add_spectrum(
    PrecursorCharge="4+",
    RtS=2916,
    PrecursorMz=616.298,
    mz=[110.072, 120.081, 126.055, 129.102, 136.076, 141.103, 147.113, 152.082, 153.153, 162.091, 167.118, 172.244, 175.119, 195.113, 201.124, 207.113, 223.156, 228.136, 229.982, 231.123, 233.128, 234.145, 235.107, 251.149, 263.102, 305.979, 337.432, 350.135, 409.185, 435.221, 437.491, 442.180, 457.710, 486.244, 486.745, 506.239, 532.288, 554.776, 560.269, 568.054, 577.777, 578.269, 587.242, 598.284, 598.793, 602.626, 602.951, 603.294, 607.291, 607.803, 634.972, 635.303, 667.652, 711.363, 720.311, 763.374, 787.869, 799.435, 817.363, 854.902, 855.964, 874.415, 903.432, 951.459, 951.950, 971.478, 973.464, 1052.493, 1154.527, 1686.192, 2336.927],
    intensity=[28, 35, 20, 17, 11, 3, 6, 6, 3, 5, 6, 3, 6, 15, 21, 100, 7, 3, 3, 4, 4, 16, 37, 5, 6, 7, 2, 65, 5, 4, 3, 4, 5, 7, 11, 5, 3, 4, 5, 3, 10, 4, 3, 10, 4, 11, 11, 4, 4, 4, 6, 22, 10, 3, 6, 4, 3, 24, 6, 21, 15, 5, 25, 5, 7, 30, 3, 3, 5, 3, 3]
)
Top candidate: SFDIPPPPMDEKHPYYNSISK (firm)
Molecular formula: C113H164N26O34S
Calculated mass: 2461.1624 Da
Source protein: Phosphoglycerate mutase 2 (PGAM2, P15259)
Species: Homo sapiens
Precursor neutral mass: 2461.163 Da
Residues whose order the peaks leave open: S1-F2, I4-P5, P8-K12, Y16-I19
Matched peaks:
147.113,y1
234.145,y2
711.363,y6
874.415,y7
971.478,y8
486.244,y8++
554.776,y9++
854.902,y14++
903.432,y15++
602.626,y15+++
951.950,y16++
634.972,y16+++
235.107,b2
350.135,b3
560.269,b5
129.102,y1-H2O
207.113,a2
167.118,int(PP-CO)
195.113,int(PP)
201.124,int(SI)
263.102,int(FD)
110.072,Imm-H
120.081,Imm-F
136.076,Imm-Y

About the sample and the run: The sample originates from Homo sapiens. Experimental condition: run type: fraction series; material: kidney cortex biopsy, pooled; fraction: gel slice 18. Proteins were subjected to digestion with trypsin. Spectrometer: Q Exactive HF.